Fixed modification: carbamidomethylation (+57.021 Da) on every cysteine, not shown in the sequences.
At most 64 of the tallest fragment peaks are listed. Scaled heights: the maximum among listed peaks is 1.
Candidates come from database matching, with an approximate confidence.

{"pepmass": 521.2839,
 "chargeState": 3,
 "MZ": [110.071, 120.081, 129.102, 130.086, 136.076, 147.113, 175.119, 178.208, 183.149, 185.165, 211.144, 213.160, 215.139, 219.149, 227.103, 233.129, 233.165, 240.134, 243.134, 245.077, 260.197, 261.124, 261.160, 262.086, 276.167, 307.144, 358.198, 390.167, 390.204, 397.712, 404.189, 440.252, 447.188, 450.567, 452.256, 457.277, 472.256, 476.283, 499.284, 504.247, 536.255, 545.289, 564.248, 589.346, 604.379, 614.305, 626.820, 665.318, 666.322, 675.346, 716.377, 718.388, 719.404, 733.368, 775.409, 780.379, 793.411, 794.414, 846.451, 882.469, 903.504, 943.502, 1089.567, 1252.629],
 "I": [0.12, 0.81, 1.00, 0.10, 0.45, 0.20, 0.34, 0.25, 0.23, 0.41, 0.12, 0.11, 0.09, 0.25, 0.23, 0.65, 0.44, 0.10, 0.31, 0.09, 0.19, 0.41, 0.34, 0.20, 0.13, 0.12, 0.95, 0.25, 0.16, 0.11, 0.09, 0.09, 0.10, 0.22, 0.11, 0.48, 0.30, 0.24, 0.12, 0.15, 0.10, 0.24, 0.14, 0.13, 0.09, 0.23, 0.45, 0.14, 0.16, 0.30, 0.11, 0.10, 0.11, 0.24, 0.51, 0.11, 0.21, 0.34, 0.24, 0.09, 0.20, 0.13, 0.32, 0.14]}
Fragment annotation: [(175.119, "y1"), (589.346, "y4"), (718.388, "y5"), (775.409, "y6"), (903.504, "y7"), (452.256, "y7++"), (1089.567, "y9"), (545.289, "y9++"), (1252.629, "y10"), (626.820, "y10++"), (675.346, "y11++"), (450.567, "y11+++"), (213.160, "b2"), (185.165, "a2"), (447.188, "int(PYGE)"), (136.076, "imm. Y")]
Suggested sequence: VLPYGEKGELW(+15.99)VR, 99%
Elemental formula: C73H112N18O20 | Calculated mass: 1560.8300 Da | Explained intensity: 26% | Precursor neutral mass: 1560.830 Da | Order taken from the database: V1-L2, G5-E6, L10-V12

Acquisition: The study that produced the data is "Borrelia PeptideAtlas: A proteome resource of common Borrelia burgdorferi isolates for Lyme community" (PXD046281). Sample origin: Borreliella burgdorferi.